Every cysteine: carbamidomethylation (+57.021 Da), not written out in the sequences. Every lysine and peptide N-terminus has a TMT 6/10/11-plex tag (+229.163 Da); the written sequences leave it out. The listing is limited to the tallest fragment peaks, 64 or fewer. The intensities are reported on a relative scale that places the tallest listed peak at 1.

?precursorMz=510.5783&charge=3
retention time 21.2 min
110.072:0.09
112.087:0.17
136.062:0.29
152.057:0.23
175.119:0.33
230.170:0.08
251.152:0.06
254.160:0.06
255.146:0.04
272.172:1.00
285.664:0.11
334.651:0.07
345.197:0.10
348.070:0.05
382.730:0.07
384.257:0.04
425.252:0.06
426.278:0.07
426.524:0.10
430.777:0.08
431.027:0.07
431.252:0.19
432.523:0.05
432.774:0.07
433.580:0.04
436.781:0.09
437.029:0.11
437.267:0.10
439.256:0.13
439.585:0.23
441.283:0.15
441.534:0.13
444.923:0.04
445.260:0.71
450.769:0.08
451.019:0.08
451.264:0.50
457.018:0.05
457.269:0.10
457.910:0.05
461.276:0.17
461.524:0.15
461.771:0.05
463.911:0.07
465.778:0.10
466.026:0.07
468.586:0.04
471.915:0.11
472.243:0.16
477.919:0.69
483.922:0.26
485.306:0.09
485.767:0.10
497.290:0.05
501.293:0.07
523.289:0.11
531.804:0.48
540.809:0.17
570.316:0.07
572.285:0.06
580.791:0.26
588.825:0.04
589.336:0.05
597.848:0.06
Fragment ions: 175.12 [y1], 272.17 [y2], 345.20 [b1], 501.29 [b2], 251.15 [b2(2+)], 334.65 [b3(2+)], 254.16 [y2-18], 255.15 [y2-17], 382.73 [y7-98(2+)], 570.32 [b3-98], 285.66 [b3-98(2+)], 497.29 [b7-98(2+)], 580.79 [b8-98(2+)], 477.92 [precursor-98(3+)], 112.09 [immonium R-17], 230.17 [cleaved tag]
Candidate: DRS(+79.97)PIRGS(+79.97)PR
How sure: 99%
Theoretical neutral mass: 1528.7115 Da; Mass error: +1.0 ppm; Share of listed intensity explained: 34%; Backbone bonds with an ion: 5 of 9; Protein: Nuclear receptor coactivator 5 (Ncoa5, Q91W39); Taxon: Mus musculus; Precursor neutral mass: 1528.713 Da

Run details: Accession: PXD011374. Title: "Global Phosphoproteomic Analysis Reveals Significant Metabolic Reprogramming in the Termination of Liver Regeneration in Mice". This sample is of Mus musculus origin. Sample conditions: material: liver; extract: phosphopeptides (IMAC enrichment). The digestion used trypsin. Instrument used: Q Exactive Plus. Fragmentation used: HCD.